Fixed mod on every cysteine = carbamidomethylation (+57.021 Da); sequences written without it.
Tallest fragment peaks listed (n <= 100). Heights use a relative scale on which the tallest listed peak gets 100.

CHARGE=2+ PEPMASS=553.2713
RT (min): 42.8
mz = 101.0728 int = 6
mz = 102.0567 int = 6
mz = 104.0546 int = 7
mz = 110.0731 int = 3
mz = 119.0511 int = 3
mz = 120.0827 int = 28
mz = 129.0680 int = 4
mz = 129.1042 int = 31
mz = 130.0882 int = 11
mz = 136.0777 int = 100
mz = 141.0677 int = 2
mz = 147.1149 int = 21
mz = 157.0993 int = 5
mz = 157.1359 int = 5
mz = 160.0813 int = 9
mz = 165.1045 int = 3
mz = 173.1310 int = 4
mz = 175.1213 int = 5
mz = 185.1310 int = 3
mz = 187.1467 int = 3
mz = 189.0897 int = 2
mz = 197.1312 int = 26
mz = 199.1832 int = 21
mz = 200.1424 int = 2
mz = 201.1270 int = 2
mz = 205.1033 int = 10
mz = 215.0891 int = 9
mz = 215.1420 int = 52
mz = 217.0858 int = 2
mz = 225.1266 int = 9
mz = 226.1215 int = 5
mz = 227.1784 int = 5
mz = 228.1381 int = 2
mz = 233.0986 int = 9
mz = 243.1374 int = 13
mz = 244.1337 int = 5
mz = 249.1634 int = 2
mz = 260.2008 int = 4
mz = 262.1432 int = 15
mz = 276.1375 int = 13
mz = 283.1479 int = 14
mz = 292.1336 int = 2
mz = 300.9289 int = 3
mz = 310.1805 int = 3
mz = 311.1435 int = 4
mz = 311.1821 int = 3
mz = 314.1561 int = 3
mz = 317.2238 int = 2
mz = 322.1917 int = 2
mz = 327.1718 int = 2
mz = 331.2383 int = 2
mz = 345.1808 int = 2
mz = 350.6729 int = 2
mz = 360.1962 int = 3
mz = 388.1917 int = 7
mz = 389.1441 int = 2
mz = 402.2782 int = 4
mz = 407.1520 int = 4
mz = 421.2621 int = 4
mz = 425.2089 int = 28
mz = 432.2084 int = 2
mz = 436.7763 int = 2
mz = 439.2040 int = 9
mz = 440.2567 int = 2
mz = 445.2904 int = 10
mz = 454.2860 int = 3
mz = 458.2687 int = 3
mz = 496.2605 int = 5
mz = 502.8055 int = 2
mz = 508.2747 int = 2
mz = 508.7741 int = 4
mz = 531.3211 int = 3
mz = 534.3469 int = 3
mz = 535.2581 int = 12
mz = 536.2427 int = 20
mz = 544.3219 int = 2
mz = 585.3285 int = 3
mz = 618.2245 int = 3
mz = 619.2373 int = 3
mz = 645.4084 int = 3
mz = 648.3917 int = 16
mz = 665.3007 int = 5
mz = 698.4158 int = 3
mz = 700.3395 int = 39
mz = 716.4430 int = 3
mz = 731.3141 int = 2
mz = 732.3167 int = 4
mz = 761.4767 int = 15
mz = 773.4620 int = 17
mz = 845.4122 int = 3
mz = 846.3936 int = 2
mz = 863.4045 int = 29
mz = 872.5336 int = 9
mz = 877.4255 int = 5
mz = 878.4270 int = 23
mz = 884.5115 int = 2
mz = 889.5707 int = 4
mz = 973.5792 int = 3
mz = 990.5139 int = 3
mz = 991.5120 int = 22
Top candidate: ELYFQYDK, 0.99
Precursor error: +13.8 ppm
Intensity explained: 55%
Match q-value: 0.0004
Neutral mass: 1104.528 Da
Stretches of unproven order: E1-L2, F4-Q5
Assignments:
  101.0728 Imm-Q
  102.0567 a1
  120.0827 Imm-F
  129.1042 y1-H2O
  130.0882 y1-NH3
  136.0777 Imm-Y
  147.1149 y1
  215.1420 a2
  225.1266 b2-H2O
  243.1374 b2
  244.1337 y2-H2O
  262.1432 y2
  276.1375 internal-FQ
  283.1479 internal-YF-CO
  292.1336 internal-QY
  311.1435 internal-YF
  350.6729 y5^2
  388.1917 b3-H2O
  425.2089 y3
  432.2084 y6^2
  439.2040 internal-YFQ
  535.2581 b4-H2O
  536.2427 y4-NH3
  700.3395 y5
  863.4045 y6
Apparently also in the isolation window: TDKLNLVFR, charge 2, m/z 553.33; its peaks: y1 175.1213, b2 217.0858, y2 322.1917, b3 345.1808, y3 421.2621, b4 458.2687, y4 534.3469, y5 648.3917, y6 761.4767, y7 889.5707

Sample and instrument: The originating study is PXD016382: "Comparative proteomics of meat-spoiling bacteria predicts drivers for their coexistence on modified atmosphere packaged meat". Recorded for this sample: material: bacterial cells; medium: meat simulation medium; time: exponential growth phase. Proteolysis: trypsin. Run on Q Exactive HF-X, fragmented with HCD.